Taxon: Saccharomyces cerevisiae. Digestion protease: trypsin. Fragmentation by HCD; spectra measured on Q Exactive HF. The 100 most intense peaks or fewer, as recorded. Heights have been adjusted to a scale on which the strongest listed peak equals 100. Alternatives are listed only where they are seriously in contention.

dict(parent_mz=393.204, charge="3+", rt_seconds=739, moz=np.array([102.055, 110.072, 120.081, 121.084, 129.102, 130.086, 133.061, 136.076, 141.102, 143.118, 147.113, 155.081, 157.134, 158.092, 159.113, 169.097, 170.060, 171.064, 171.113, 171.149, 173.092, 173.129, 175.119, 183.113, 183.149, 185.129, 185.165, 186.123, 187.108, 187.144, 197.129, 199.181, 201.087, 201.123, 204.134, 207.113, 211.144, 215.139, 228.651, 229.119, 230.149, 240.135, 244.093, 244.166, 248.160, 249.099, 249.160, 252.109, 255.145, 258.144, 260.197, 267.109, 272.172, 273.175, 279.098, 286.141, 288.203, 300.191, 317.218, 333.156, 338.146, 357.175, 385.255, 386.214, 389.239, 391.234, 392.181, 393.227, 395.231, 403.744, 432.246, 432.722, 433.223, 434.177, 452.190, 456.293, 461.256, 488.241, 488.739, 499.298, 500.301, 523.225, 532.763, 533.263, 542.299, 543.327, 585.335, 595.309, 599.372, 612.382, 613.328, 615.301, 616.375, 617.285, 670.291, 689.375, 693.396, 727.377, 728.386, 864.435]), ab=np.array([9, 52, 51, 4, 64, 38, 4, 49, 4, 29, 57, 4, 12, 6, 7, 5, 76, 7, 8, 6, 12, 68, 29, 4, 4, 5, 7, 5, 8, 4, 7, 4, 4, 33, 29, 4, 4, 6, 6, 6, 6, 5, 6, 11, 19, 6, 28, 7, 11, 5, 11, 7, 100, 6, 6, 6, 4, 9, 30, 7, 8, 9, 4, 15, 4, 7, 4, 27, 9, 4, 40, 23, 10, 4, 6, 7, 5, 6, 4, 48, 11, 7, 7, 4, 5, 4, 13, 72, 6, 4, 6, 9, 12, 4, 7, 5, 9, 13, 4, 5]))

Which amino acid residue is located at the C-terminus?
Lysine, K.

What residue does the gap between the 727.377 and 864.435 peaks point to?
Observed difference: 137.058. Matching residue: histidine (H). Residue mass: 137.059.

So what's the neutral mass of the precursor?
Using (m/z − 1.00728) × 3, the mass is 1176.590 Da.

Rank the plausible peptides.
IAEHNAFFTK 0.99

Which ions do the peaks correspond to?
102.06	Imm-E
110.07	Imm-H
120.08	Imm-F
121.08	Imm-F M+1
129.10	y1-H2O+
130.09	y1-NH3+
147.11	y1+
157.13	a2+
185.13	b2+
230.15	y2-H2O+
248.16	y2+
333.16	NAF internal
338.15	AEH internal
395.23	y3+
432.72	y7++
433.22	y7++ M+1
452.19	AEHN internal
488.24	y8-H2O++
488.74	y8-H2O++ M+1
532.76	y9++
533.26	y9++ M+1
542.30	y4+
613.33	y5+
727.38	y6+
728.39	y6+ M+1
864.44	y7+

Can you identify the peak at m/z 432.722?
The ion observed at m/z 432.722 is y7++. It represents the last 7 residues (HNAFFTK), charge 2+.

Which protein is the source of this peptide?
Eukaryotic translation initiation factor 5 (TIF5, P38431), residues 304 to 313.